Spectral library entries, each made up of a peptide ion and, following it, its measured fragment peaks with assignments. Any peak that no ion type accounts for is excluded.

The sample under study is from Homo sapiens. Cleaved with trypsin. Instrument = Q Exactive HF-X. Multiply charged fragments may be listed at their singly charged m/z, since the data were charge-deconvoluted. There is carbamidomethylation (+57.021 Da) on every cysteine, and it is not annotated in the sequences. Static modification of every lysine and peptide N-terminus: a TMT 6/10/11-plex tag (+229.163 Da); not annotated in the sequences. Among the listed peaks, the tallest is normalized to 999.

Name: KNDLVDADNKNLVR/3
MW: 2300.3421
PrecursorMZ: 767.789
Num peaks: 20
158.093 10 y1-NH3
175.119 133 y1
230.171 220 whole tag
387.273 11 y3
587.430 17 b1
734.429 19 y11-H2O++
816.500 291 b3
929.583 56 b4
972.618 218 y6
1028.653 39 b5
1143.680 162 b6
1158.683 255 y8
1273.710 28 y9
1329.745 89 b8
1485.863 85 y11
1915.090 30 b11
2000.180 12 a12
2028.170 19 b12
2127.240 21 b13
2301.357 999 precursor
Chance of being right: 0.99

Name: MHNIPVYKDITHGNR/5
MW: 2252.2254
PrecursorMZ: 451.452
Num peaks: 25
110.071 536 Imm-H
112.087 153 Imm-R-NH3
136.076 99 Imm-Y
157.109 30 y1-H2O
158.093 297 y1-NH3
175.119 842 y1
230.171 999 whole tag
242.125 50 y4++
249.639 143 b2++
333.217 109 a1
346.184 133 y3
361.211 366 b1
470.275 91 a2
483.243 103 y4
498.270 360 b2
584.291 104 y5
584.319 57 a3
612.314 433 b3
636.357 164 int(YKD)
697.375 44 y6
735.426 78 int(VYKD)
832.479 79 int(PVYKD)
1169.659 40 y8
1332.724 82 y9
1431.792 30 y10
Chance of being right: 0.99

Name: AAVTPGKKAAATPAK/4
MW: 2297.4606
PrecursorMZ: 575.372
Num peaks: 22
230.171 468 whole tag
273.213 49 a1
301.208 61 b1
372.245 73 b2
376.277 194 y1
443.320 15 a3
447.314 85 y2
471.314 78 b3
544.367 228 y3
572.362 73 b4
645.416 47 y4
787.496 38 y6
1083.696 15 b7
1215.788 15 y8
1440.958 26 b8
1511.992 57 b9
1583.030 105 b10
1654.067 102 b11
1727.122 77 y11
1728.123 142 y11 M+1
1755.114 126 b12
2298.475 999 precursor
Chance of being right: 0.99

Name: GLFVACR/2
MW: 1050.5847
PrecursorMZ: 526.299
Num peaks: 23
112.087 144 Imm-R-NH3
120.081 864 Imm-F
133.043 143 Imm-C(cam)
157.109 30 y1-H2O
158.093 288 y1-NH3
175.119 612 y1
230.171 999 whole tag
287.193 153 b1
318.124 180 y2-NH3
318.182 50 int(FVA)
335.150 34 y2
372.282 101 a2
389.161 108 y3-NH3
400.277 258 b2
406.188 51 y3
505.255 36 y4
519.350 110 a3
547.346 580 b3
618.419 88 a4
646.415 294 b4
652.326 77 y5
717.452 132 b5
1051.593 727 precursor
Chance of being right: 0.99

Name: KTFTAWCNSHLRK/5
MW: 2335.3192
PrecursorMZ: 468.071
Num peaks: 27
110.072 59 Imm-H
112.087 85 Imm-R-NH3
120.081 92 Imm-F
133.043 129 Imm-C(cam)
159.092 999 Imm-W
230.171 434 whole tag
376.277 122 y1
628.436 84 y3-NH3
660.482 113 a2
688.477 256 b2
765.495 93 y4-NH3
782.522 92 y4
807.552 279 a3
835.546 495 b3
869.554 157 y5
908.600 437 a4
918.583 249 b4-H2O
936.595 717 b4
966.570 94 y6-NH3
979.637 378 a5
983.597 482 y6
989.621 70 b5-H2O
1007.631 698 b5
1126.602 192 y7-NH3
1143.629 817 y7
1312.681 88 y8-NH3
1329.708 208 y8
Chance of being right: 0.99